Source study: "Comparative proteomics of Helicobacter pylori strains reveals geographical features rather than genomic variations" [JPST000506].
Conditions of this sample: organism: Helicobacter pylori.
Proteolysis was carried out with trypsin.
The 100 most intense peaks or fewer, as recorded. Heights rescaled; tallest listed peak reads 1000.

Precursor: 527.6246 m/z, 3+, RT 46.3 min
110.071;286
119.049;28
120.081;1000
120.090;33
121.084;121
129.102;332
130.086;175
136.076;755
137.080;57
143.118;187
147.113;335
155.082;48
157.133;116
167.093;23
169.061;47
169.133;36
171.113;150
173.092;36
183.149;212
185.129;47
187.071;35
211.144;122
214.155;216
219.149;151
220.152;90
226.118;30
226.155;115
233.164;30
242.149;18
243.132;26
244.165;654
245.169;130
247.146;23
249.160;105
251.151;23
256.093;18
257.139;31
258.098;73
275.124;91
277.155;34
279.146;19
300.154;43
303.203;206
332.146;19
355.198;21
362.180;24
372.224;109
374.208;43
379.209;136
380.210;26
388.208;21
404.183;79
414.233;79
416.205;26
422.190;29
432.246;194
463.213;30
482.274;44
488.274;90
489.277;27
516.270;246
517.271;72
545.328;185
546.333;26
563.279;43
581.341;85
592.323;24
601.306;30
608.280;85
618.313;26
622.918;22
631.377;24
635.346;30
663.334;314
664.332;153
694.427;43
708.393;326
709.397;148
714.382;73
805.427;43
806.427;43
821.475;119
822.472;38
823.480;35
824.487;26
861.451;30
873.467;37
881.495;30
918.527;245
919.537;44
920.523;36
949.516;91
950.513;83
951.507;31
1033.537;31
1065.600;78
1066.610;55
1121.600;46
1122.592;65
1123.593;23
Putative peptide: (+57.02)-ALHHFPLYIEGVK (50%); ALH(+57.02)HFPLYIEGVK (25%)
The doubt is over which residue is modified.
Assignments, taking the likeliest candidate: 110.07 H immonium; 120.08 F immonium; 121.08 F immonium M+1; 129.10 y1-H2O; 130.09 y1-NH3; 136.08 Y immonium; 137.08 Y immonium M+1; 147.11 y1; 169.06 internal-EG-H2O; 183.15 internal-PL-CO; 187.07 internal-EG; 211.14 internal-PL; 214.16 a2; 242.15 b2; 243.13 internal-IE; 249.16 internal-LY-CO; 251.15 internal-LH; 275.12 internal-HH; 277.16 internal-LY; 300.15 internal-IEG; 303.20 y3; 374.21 internal-PLY; 379.21 b3; 380.21 b3 M+1; 388.21 internal-LHH; 414.23 y4-H2O; 432.25 y4; 488.27 a4; 489.28 a4 M+1; 516.27 b4; 517.27 b4 M+1; 545.33 y5; 546.33 y5 M+1; 663.33 b5; 664.33 b5 M+1; 708.39 y6; 709.40 y6 M+1; 821.48 y7; 822.47 y7 M+1; 823.48 y7 M+2; 824.49 y7 M+3; 873.47 b7; 918.53 y8; 919.54 y8 M+1; 1065.60 y9; 1066.61 y9 M+1